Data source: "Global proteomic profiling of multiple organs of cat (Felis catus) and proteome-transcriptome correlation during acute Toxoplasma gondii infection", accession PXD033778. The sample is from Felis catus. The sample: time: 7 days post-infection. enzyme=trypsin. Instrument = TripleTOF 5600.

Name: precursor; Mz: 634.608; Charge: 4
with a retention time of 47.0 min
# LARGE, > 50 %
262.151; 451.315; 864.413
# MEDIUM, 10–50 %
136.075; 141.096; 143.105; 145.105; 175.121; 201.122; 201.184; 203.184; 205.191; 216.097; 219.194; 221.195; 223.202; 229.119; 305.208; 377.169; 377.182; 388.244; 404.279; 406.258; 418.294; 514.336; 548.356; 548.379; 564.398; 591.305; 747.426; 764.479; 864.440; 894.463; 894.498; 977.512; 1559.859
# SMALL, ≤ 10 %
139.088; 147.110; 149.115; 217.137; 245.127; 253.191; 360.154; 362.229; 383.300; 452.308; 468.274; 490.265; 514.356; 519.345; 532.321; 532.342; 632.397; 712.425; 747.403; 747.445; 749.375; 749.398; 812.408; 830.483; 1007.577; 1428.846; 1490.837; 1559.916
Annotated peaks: y1 = 451.315, y2 = 564.398, y4 = 764.479, b1 = 418.294, b2 = 532.342, b4 = 747.426, b5 = 894.498, b6 = 1007.577, y4-NH3 = 747.445, Y immonium = 136.075, intact tag = 305.208
Shortlist: {"(itraq8)-INSQFILSQYSSVAELK(itraq8)": 0.99}
Calculated mass: 2534.4206 Da
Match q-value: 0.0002
Protein: Collagen alpha-4(VI) chain-like (COL6A3, A0ABI7ZRI3)
Location: 695-711
Species: Felis catus